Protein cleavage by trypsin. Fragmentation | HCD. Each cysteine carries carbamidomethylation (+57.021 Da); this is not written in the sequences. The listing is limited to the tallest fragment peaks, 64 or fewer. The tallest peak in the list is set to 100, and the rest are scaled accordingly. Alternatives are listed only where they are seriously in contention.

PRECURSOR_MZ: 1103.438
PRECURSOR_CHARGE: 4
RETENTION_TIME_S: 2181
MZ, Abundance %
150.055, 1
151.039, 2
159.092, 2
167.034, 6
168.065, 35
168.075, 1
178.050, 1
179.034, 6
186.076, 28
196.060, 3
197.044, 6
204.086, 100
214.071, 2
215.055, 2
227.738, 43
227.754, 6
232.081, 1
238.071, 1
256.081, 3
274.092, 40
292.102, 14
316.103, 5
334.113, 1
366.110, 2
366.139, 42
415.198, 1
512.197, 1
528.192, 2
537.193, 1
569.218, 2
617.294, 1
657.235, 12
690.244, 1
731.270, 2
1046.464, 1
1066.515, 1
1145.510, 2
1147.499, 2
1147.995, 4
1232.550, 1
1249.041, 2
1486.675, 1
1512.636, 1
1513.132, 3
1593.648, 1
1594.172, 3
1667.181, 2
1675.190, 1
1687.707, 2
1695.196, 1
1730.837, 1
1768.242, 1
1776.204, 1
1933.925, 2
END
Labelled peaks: 159.092 is immonium W; 168.065 is ox HexNAc-2H2O; 186.076 is ox HexNAc-H2O; 204.086 is ox HexNAc; 274.092 is ox NeuAc-H2O; 292.102 is ox NeuAc; 366.139 is ox HexHexNAc; 415.198 is b3; 528.192 is ox Hex2HexNAc; 617.294 is y5; 657.235 is ox HexHexNAcNeuAc; 1145.510 is y10; 1147.499 is Y1 2+; 1147.995 is Y1 2+ isotope; 1232.550 is y11; 1249.041 is Y2 2+
Putative peptide: LDWLGNCSGLNDESYGYK with an N-glycan of about 2320 Da, composition not settled
Confidence: good
Neutral mass: 4409.723 Da